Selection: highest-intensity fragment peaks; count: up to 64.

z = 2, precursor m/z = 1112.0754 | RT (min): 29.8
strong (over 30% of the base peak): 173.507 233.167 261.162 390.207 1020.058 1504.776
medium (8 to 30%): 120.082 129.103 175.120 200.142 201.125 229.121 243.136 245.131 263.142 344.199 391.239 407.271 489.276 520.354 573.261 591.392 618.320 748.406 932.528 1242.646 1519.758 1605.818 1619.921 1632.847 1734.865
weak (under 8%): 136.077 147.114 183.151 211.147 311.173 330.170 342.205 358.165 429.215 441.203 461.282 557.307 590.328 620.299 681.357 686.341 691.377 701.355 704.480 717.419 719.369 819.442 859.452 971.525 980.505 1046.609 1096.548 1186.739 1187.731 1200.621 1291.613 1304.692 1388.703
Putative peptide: FIEVETPMMNVIAGGATAKPF
Assignment confidence: 0.99
Modifications: none | Calculated mass: 2222.1115 Da | Precursor error: +11.1 ppm | Explained intensity: 43% | Bonds covered: 11 of 20 | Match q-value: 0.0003 | Species: Saccharomyces cerevisiae | Residues the ladder does not order: F1-I2, P7-V11, G15-A18, P20-F21
Peak assignments:
| m/z | ion |
|---|---|
| 263.14 | y2 +PF |
| 391.24 | y3 +K |
| 691.38 | y7 |
| 748.41 | y8 +G |
| 819.44 | y9 +A |
| 932.53 | y10 +I |
| 1504.78 | y15 |
| 1605.82 | y16 +T |
| 1734.87 | y17 +E |
| 261.16 | b2 +FI |
| 390.21 | b3 +E |
| 489.28 | b4 +V |
| 618.32 | b5 +E |
| 719.37 | b6 +T |
| 1291.61 | b11 |
| 245.13 | y2-H2O |
| 701.36 | b6-H2O |
| 233.17 | a2 |
| 461.28 | a4 |
| 590.33 | a5 |
| 330.17 | internal VET |
| 342.21 | internal IEV |
| 358.17 | internal EVE |
| 573.26 | internal PMMNV |
| 686.34 | internal PMMNVI |
| 120.08 | imm. F |

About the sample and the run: Taxonomy: Saccharomyces cerevisiae. Experimental condition: method: nano C18 LC, Orbitrap Fusion DDA, label-free. Digestion: trypsin. Fragmentation type: HCD.